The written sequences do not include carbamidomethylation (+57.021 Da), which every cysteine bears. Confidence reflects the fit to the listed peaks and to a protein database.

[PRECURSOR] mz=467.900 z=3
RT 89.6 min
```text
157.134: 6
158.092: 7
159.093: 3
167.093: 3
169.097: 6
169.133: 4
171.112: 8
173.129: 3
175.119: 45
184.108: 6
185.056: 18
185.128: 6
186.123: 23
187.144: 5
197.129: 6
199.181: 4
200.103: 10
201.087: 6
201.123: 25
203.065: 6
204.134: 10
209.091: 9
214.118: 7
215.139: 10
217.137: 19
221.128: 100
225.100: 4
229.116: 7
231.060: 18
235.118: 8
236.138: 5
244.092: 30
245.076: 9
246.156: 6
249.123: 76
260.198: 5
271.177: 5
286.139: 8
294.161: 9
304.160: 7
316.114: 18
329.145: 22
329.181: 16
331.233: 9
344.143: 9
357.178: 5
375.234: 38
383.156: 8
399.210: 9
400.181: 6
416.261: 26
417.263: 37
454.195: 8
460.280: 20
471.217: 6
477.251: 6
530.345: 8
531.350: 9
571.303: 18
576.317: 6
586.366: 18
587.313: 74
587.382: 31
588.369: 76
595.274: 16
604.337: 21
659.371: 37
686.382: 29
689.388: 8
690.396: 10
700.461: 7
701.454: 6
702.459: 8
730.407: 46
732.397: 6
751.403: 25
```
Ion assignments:
244.092	b3
260.198	y2
329.181	a4
331.233	y3
357.178	b4
454.195	b5-H2O
460.280	y4
571.303	y5-NH3
659.371	y6
730.407	y7
Best hit: AGDLDEAAAQEALK, fairly confident
Elemental formula: C58H96N16O24
Theoretical neutral mass: 1400.6783 Da
Bond coverage: 7 of 13
Protein match: ATP synthase epsilon chain (atpC, Q9HT21)
Species: Pseudomonas aeruginosa
Measured neutral mass: 1400.678 Da
Order not shown by the fragments: A1-D3, D5-A7, A9-Q10, L13-K14

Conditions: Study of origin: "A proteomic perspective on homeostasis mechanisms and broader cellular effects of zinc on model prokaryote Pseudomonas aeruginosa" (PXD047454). The sample under study is from Pseudomonas aeruginosa PAO1. The sample: material: cells; medium: M9 minimal medium; time: 16 h (mid-log phase). The enzyme used for digestion was trypsin. The mass spectrometer was Q Exactive.